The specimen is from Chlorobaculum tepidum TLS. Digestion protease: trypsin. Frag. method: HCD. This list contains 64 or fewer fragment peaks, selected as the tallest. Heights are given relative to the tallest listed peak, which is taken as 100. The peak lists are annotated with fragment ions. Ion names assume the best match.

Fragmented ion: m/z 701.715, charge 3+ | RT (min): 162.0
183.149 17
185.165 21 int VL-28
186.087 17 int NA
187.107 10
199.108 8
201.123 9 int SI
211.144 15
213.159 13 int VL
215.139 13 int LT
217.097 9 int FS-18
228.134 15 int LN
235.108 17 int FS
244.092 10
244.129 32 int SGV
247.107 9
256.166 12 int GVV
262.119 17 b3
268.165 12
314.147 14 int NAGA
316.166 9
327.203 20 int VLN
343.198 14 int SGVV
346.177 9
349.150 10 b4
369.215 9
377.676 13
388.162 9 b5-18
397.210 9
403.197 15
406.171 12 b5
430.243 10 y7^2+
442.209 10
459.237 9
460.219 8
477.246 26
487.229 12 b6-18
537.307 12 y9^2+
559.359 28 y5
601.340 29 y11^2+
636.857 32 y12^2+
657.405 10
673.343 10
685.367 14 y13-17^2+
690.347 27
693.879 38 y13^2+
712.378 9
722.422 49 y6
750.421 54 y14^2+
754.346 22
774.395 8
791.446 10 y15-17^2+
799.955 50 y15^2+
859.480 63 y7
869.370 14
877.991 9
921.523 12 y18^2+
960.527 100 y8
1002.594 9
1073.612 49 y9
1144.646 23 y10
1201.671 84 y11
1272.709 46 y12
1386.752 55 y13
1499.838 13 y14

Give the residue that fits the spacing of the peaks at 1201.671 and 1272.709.
The gap amounts to 71.038; the matching residue is alanine (A) at residue mass 71.037.

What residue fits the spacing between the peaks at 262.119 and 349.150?
Measured gap 87.031 versus residue mass 87.032: a match to serine (S).

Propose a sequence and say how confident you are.
#1 GGFSGVVLNAGALTHYSIALR 0.99